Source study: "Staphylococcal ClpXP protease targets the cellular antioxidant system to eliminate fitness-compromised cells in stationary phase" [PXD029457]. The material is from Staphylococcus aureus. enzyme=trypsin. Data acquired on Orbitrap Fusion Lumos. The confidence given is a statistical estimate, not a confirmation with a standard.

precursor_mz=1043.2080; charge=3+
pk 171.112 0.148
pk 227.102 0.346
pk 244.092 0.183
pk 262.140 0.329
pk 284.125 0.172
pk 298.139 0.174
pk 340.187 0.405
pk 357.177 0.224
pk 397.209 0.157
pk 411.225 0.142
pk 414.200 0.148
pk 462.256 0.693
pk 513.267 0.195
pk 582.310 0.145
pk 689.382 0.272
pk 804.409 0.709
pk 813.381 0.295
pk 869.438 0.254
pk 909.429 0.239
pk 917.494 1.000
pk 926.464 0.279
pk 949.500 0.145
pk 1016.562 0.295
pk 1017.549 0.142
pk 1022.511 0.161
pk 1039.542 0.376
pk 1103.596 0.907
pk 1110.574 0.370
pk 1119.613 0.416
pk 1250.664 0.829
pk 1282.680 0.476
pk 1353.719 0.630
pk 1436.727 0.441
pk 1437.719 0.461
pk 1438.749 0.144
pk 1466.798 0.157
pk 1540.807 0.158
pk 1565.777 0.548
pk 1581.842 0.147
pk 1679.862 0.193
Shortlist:
1. AVENVNE(cam)IIAPEIIEGEFSVLDQVSIDK (70%)
2. another sequence or form (30%)
Annotated peaks: 171.112 (b2), 227.102 (internal-PE), 244.092 (internal-EN), 262.140 (y2), 298.139 (internal-APE), 340.187 (internal-PEI), 357.177 (internal-LDQ), 411.225 (internal-IAPE), 414.200 (b4), 462.256 (y4), 513.267 (b5), 582.310 (internal-PEIIE), 689.382 (y6), 804.409 (y7), 813.381 (b7), 909.429 (b8-NH3), 917.494 (y8), 926.464 (b8), 1016.562 (y9), 1022.511 (b9-NH3), 1039.542 (b9), 1103.596 (y10), 1110.574 (b10), 1250.664 (y11), 1436.727 (y13), 1437.719 (y13 iso1), 1565.777 (y14)